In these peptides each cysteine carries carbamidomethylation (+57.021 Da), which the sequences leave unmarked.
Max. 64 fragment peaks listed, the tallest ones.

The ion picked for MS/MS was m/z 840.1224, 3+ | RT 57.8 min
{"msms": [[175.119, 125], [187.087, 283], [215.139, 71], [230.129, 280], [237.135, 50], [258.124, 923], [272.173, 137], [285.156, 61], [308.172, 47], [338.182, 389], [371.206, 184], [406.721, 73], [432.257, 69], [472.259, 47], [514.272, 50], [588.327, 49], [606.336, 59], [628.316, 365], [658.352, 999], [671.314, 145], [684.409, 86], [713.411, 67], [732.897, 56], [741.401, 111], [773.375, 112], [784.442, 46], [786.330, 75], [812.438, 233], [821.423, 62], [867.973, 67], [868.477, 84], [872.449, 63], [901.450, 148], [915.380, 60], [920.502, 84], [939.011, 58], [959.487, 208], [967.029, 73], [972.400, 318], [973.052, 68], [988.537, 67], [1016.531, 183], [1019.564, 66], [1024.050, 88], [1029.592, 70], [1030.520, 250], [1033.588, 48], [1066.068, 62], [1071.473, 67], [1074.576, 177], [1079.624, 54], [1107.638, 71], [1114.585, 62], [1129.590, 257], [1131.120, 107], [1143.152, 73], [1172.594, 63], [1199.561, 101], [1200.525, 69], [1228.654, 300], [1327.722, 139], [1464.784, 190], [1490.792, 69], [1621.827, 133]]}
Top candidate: AWITNGGIAAVHVVVASVDPELGSR (almost certain, 99%)
Modified residues: none; Molecular formula: C112H180N32O34; Bonds covered: 15 of 24; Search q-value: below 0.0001; Order taken from the database: A1-W2, G6-V11, P20-E21, L22-S24
Fragment annotation: 175.119: y1 | 215.139: internal-IT | 230.129: a2 | 237.135: internal-VH | 258.124: b2 | 308.172: internal-AVH | 371.206: b3 | 432.257: y4 | 472.259: b4 | 658.352: y6 | 732.897: y14++ | 773.375: y7 | 872.449: y8 | 959.487: y9 | 967.029: y20++ | 1024.050: y21++ | 1030.520: y10 | 1066.068: y22-NH3++ | 1074.576: y22++ | 1129.590: y11 | 1131.120: y23++ | 1228.654: y12 | 1327.722: y13 | 1464.784: y14

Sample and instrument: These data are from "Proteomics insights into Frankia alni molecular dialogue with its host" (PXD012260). Derived from Frankia alni ACN14a. Sample details: strain: ACN14a. Enzymatic digestion was performed using trypsin. Data were collected on Q Exactive.